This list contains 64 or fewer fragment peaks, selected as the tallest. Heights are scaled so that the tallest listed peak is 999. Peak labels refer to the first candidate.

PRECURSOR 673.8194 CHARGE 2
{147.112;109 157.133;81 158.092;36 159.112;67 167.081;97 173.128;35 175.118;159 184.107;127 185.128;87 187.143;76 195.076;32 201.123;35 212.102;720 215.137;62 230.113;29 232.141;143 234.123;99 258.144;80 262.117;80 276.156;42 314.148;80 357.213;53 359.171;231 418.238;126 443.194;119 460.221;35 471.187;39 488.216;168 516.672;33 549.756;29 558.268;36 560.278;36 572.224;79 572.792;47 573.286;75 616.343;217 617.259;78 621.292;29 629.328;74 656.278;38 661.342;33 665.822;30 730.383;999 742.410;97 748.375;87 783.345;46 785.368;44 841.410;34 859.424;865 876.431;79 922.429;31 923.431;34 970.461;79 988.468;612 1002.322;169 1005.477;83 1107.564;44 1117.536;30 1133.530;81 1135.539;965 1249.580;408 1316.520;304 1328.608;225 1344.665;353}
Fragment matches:
158.092,y1-NH3
175.118,y1
184.107,a2
195.076,b2-NH3
212.102,b2
232.141,y2
234.123,int. NF-CO
262.117,int. NF
359.171,b3
418.238,y4
460.221,a4
471.187,b4-NH3
488.216,b4
616.343,y6
617.259,b5
730.383,y8
841.410,y9-H2O
859.424,y9
970.461,y10-H2O
988.468,y10
1117.536,y11-H2O
1135.539,y11
1249.580,y12
Sequence: PNFEEGGPTSVGR
Estimated probability: 99%
Modified residues: none
Calculated mass: 1345.6262 Da
Precursor mass error: -1.5 ppm
Matched intensity: 66%
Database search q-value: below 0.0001
Measured neutral mass: 1345.624 Da
Residues whose order the peaks leave open: P8-T9, S10-V11

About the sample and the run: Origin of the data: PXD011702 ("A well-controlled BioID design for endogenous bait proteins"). Organism of origin: Homo sapiens. The study develops a BioID proximity-labelling design for endogenous p53 in which a T2A-BirA* module is knocked into the TP53 locus and a base editor converts T2A cleavage into a p53-BirA* fusion, giving isogenic control and bait populations. Endogenous-design samples are compared with forced overexpression of p53-BirA* and parental controls by label-free quantification after doxorubicin treatment, in biological triplicate. The sample: strain: HCT116; material: cells; treatment: doxorubicin and biotin; dose: doxorubicin 1 µM; biotin 50 µM; time: 24 h; medium: McCoy's 5A with dialyzed FBS; extract: streptavidin enrichment of biotinylated proteins. The protease used was trypsin. Instrument = Q Exactive. Processing: isotope clusters collapsed and converted to charge 1; other peaks left as measured.